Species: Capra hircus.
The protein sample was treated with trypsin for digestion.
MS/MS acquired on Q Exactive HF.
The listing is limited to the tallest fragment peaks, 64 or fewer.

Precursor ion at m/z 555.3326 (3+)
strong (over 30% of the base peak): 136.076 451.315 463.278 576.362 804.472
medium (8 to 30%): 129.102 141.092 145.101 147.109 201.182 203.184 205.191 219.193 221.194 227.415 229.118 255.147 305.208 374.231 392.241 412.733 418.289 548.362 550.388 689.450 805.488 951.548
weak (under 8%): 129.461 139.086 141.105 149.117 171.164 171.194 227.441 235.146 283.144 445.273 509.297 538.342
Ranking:
1. [iTRAQ8plex]-SALLDFYVK[iTRAQ8plex] [99%]
Modified residues: an iTRAQ 8-plex tag on the N-terminus and an iTRAQ 8-plex tag on K9
Elemental formula: C65[13C]14H126N16[15N]2O20
Calculated mass: 1662.9806 Da
Precursor mass error: -2.8 ppm
Matched intensity: 62%
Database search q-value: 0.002
Measured neutral mass: 1662.976 Da
What each peak is:
451.315	y1 +K[iTRAQ8plex]
550.388	y2 +V
392.241	b1 +[iTRAQ8plex]-S
463.278	b2 +A
576.362	b3 +L
689.450	b4 +L
804.472	b5 +D
951.548	b6 +F
445.273	b2-H2O
548.362	a3
229.118	internal-LD
136.076	immonium Y
305.208	intact tag